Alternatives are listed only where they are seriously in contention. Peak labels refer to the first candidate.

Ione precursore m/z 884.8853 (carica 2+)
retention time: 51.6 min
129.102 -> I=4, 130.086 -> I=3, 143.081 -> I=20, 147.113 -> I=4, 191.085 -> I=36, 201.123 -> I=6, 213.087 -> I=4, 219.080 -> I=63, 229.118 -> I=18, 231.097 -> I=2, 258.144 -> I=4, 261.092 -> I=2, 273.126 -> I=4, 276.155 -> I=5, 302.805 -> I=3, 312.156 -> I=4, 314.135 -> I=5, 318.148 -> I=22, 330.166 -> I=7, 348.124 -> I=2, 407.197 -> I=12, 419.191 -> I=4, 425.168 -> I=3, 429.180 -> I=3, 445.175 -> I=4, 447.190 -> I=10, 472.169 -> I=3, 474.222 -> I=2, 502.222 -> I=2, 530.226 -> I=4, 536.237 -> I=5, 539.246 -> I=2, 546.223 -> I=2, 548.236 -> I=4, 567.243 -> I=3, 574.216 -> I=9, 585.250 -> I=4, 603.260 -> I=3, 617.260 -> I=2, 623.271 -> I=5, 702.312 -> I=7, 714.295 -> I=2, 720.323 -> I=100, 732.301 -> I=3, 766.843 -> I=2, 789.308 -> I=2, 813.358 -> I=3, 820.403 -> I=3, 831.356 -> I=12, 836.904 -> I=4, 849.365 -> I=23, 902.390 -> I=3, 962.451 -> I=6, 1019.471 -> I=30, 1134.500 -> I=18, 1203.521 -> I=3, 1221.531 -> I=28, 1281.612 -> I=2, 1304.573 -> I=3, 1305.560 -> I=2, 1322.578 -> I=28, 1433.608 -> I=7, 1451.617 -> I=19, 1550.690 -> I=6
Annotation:
147.113 → y1
276.155 → y2
407.197 → y3
536.237 → y4
623.271 → y5
720.323 → y6
849.365 → y7
962.451 → y8
1019.471 → y9
1134.500 → y10
1221.531 → y11
1322.578 → y12
1451.617 → y13
1550.690 → y14
219.080 → b2
318.148 → b3
447.190 → b4
548.236 → b5
129.102 → y1-18
130.086 → y1-17
258.144 → y2-18
702.312 → y6-18
831.356 → y7-18
1203.521 → y11-18
1304.573 → y12-18
1305.560 → y12-17
1433.608 → y13-18
766.843 → y14-18^2
429.180 → b4-18
530.226 → b5-18
617.260 → b6-18
789.308 → b8-18
902.390 → b9-18
191.085 → a2
201.123 → VE-28 internal
213.087 → ET-18 internal
229.118 → VE internal
231.097 → ET internal
261.092 → EM internal
312.156 → VET-18 internal
314.135 → EPS internal
330.166 → VET internal
348.124 → SEM internal
445.175 → PSEM internal
574.216 → PSEME internal
Best match: SMVETSDGLEPSEMEK, probability 99%
Theoretical neutral mass: 1767.7543 Da | Matched intensity: 88% | Bonds covered: 14 of 15 | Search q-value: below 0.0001 | Precursor neutral mass: 1767.756 Da | Order taken from the database: S1-M2

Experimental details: The sample material stems from Mus musculus. Experimental condition: strain: NRAS-mutated mouse melanoma cells; material: cultured melanoma cells; medium: HAM F-12 with 10% fetal bovine serum; extract: anti-ARAF immunoprecipitation, on-bead tryptic digest. The proteins underwent trypsin digestion. Precursors were fragmented using HCD; instrument: Q Exactive HF-X.